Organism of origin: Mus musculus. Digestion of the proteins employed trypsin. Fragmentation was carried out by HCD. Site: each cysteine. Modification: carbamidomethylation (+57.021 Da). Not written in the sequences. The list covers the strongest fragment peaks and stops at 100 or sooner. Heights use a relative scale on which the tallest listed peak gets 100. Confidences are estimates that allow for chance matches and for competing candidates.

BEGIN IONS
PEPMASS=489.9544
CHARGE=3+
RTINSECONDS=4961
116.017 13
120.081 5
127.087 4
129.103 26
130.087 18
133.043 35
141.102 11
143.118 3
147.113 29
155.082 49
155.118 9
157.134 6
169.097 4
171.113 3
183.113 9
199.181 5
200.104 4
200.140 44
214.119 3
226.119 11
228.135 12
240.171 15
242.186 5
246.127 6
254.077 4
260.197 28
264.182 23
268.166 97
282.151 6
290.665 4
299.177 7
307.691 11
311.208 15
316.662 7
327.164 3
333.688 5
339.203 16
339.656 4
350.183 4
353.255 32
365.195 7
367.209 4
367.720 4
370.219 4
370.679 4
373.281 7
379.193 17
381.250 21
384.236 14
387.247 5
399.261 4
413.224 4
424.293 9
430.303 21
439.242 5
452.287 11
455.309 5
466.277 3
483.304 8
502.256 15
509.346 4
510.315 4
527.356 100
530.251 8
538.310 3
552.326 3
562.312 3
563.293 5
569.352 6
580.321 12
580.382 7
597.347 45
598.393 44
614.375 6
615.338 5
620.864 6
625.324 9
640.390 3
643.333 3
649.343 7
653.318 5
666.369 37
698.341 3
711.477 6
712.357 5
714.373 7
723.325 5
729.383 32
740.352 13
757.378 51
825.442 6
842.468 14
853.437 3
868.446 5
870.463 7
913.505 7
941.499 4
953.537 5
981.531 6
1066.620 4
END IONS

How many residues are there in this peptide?
Number of residues: 13.

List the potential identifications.
NIRVNCLAPGLIK - confident

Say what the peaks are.
147.113 [y1] | 260.197 [y2] | 373.281 [y3] | 430.303 [y4] | 527.356 [y5] | 264.182 [y5++] | 598.393 [y6] | 711.477 [y7] | 620.864 [y11++] | 228.135 [b2] | 384.236 [b3] | 483.304 [b4] | 597.347 [b5] | 299.177 [b5++] | 757.378 [b6] | 379.193 [b6++] | 870.463 [b7] | 941.499 [b8] | 129.103 [y1-H2O] | 130.087 [y1-NH3] | 242.186 [y2-H2O] | 367.209 [b3-NH3] | 466.277 [b4-NH3] | 580.321 [b5-NH3] | 290.665 [b5-NH3++] | 740.352 [b6-NH3] | 370.679 [b6-NH3++] | 853.437 [b7-NH3] | 200.140 [a2] | 455.309 [a4] | 569.352 [a5] | 729.383 [a6] | 842.468 [a7] | 913.505 [a8] | 127.087 [internal-PG-CO] | 141.102 [internal-AP-CO] | 143.118 [internal-GL-CO] | 155.082 [internal-PG] | 169.097 [internal-AP] | 171.113 [internal-GL] | 214.119 [internal-VN] | 226.119 [internal-APG] | 268.166 [internal-PGL] | 339.203 [internal-LAPG] | 370.219 [internal-RVN] | 381.250 [internal-PGLI] | 530.251 [internal-RVNC] | 133.043 [Imm-C(cam)]